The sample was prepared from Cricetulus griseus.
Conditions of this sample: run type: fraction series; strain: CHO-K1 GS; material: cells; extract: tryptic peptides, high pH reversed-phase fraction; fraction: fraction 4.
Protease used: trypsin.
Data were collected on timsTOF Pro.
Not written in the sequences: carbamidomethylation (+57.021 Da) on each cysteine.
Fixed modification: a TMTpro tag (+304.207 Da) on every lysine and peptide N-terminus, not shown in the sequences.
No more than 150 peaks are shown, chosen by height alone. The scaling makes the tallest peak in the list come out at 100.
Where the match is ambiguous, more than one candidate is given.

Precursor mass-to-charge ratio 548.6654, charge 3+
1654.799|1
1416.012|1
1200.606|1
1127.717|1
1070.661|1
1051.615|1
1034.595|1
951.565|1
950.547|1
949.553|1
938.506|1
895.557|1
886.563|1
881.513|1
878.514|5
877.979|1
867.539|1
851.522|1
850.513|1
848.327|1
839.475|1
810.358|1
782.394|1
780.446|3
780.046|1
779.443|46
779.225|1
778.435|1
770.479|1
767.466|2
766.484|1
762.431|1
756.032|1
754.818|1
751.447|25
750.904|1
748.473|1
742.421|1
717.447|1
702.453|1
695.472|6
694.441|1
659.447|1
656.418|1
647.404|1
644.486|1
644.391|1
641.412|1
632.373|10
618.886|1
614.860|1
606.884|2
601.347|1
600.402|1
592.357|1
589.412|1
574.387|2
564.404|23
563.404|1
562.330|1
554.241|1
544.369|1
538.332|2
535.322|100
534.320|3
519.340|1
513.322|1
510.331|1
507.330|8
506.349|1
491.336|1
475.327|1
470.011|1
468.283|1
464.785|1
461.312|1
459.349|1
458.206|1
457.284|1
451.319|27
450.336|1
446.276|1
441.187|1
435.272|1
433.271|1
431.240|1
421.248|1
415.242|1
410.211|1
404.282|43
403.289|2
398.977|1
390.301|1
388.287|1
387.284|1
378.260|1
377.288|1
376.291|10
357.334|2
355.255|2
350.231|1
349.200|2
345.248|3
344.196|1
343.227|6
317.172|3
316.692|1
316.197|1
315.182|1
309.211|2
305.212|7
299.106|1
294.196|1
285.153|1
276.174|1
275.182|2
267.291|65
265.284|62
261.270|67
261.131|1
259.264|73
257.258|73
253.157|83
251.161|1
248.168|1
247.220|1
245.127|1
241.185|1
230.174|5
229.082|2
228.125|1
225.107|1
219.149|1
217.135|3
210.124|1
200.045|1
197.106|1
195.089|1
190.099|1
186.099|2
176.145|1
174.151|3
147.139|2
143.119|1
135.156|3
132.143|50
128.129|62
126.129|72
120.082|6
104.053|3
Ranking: {"VMPFVAMIK": "99%"}
Modifications: only the fixed ones
Matched intensity: 49%
Precursor neutral mass: 1642.974 Da
Labelled peaks: 104.053 = Imm-M; 120.082 = Imm-F; 126.129 = reporter ion; 128.129 = reporter ion; 132.143 = reporter ion; 135.156 = reporter ion; 305.212 = cleaved tag; 344.196 = internal PFV; 376.291 = a1; 404.282 = b1; 451.319 = y1; 507.330 = a2; 535.322 = b2; 564.404 = y2; 632.373 = b3; 748.473 = y4-H2O; 751.447 = a4; 766.484 = y4; 779.443 = b4; 780.446 = b4 13C; 850.513 = a5; 878.514 = b5; 949.553 = b6